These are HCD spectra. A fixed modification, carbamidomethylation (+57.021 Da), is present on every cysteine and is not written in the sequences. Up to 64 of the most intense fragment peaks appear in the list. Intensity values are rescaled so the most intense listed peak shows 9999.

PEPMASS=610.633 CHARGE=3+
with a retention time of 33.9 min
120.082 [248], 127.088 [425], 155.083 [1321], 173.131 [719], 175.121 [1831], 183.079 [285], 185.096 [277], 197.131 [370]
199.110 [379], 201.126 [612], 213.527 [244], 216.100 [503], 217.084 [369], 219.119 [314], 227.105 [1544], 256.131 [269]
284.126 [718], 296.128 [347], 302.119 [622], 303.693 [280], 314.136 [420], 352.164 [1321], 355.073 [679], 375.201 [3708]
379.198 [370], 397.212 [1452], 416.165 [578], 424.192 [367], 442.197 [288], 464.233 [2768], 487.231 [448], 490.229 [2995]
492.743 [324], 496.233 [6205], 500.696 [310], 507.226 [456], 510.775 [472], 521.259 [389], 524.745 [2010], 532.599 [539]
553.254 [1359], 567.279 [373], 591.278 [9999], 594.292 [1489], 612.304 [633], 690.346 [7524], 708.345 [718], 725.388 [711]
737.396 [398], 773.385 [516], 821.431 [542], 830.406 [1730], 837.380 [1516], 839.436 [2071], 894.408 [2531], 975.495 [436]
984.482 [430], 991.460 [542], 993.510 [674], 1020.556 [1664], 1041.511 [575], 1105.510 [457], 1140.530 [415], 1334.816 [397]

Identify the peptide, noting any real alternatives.
LGPESQLGGPGM[+15.9949]VTDAER
Probability: 0.99
Other possibilities: n/a

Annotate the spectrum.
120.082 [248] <?>, 127.088 [425] <internal GP-CO>, 155.083 [1321] <internal GP>, 173.131 [719] <internal VT-CO>, 175.121 [1831] <y1>, 183.079 [285] <?>, 185.096 [277] <?>, 197.131 [370] <?>
199.110 [379] <internal PE-CO>, 201.126 [612] <internal VT>, 213.527 [244] <?>, 216.100 [503] <internal SQ>, 217.084 [369] <internal ES>, 219.119 [314] <?>, 227.105 [1544] <internal PE>, 256.131 [269] <?>
284.126 [718] <internal GPE>, 296.128 [347] <internal PES-H2O>, 302.119 [622] <internal PGM[+15.9949]>, 303.693 [280] <?>, 314.136 [420] <internal PES>, 352.164 [1321] <?>, 355.073 [679] <?>, 375.201 [3708] <y3>
379.198 [370] <b4-H2O>, 397.212 [1452] <b4>, 416.165 [578] <?>, 424.192 [367] <?>, 442.197 [288] <internal PESQ>, 464.233 [2768] <y9-CH4SO++>, 487.231 [448] <y9-H2O++>, 490.229 [2995] <y4>
492.743 [324] <y10-CH4SO++>, 496.233 [6205] <y9++>, 500.696 [310] <?>, 507.226 [456] <?>, 510.775 [472] <?>, 521.259 [389] <y11-CH4SO++>, 524.745 [2010] <y10++>, 532.599 [539] <?>
553.254 [1359] <y11++>, 567.279 [373] <?>, 591.278 [9999] <y5>, 594.292 [1489] <b6-H2O>, 612.304 [633] <b6>, 690.346 [7524] <y6>, 708.345 [718] <y14-H2O++>, 725.388 [711] <b7>
737.396 [398] <?>, 773.385 [516] <y7-CH4SO>, 821.431 [542] <b9-H2O>, 830.406 [1730] <y8-CH4SO>, 837.380 [1516] <y7>, 839.436 [2071] <b9>, 894.408 [2531] <y8>, 975.495 [436] <b11-H2O>
984.482 [430] <y10-CH4SO>, 991.460 [542] <y9>, 993.510 [674] <b11>, 1020.556 [1664] <?>, 1041.511 [575] <y11-CH4SO>, 1105.510 [457] <y11>, 1140.530 [415] <?>, 1334.816 [397] <?>

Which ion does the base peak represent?
Peak at m/z 591.278, assigned y5: the last 5 residues (TDAER), charge 1+.

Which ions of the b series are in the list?
b4, b6, b7, b9 and b11.